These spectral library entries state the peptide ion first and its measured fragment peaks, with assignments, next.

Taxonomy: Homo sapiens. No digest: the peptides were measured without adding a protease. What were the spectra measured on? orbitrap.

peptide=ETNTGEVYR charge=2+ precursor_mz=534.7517
623.31 ... 100 y5; 838.40 ... 48 y7
724.36 ... 44 y6; 437.25 ... 36 y3
970.54 ... 35; 338.18 ... 27 y2
566.29 ... 23 y4; 185.09 ... 21
175.12 ... 19 y1; 213.09 ... 17 b2-H2O
203.10 ... 14 a2; 140.07 ... 13
87.06 ... 12 N immonium; 216.10 ... 11 internal-TN
775.37 ... 11; 1068.55 ... 10
428.18 ... 10 b4-H2O; 706.35 ... 10 y6-H2O
821.38 ... 9 y7-NH3; 309.12 ... 9
411.20 ... 9; 102.06 ... 9 a1
195.08 ... 8; 231.10 ... 8 b2
410.17 ... 8; 283.10 ... 7
327.13 ... 6 b3-H2O; 410.70 ... 6 y7-H2O++
84.05 ... 6 E-H2O immonium; 383.16 ... 6
158.08 ... 6; 171.08 ... 5
321.15 ... 5 y2-NH3; 734.35 ... 5
1032.48 ... 5; 649.30 ... 5
188.10 ... 5 internal-TN-CO; 820.41 ... 4
822.37 ... 4; 74.06 ... 4 T immonium
467.19 ... 4; 198.09 ... 4 internal-TN-H2O
167.08 ... 3; 382.17 ... 3
597.22 ... 3; 605.30 ... 3 y5-H2O
217.54 ... 3; 468.17 ... 3
921.43 ... 2 y8-H2O; 88.04 ... 2
411.69 ... 2; 170.09 ... 2
548.28 ... 2 y4-H2O; 596.23 ... 2
803.37 ... 2; 286.14 ... 2 internal-GEV
384.15 ... 1; 440.18 ... 1
939.45 ... 1 y8; 396.15 ... 1
486.21 ... 1; 264.10 ... 1
400.18 ... 1; 422.17 ... 1
337.11 ... 1; 307.18 ... 1
120.08 ... 1; 391.73 ... 1
153.07 ... 1; 143.08 ... 1
288.12 ... 1 internal-TGE; 420.22 ... 1 y3-NH3
485.19 ... 1 b5-H2O; 159.08 ... 1 internal-TG
Estimated confidence: very strong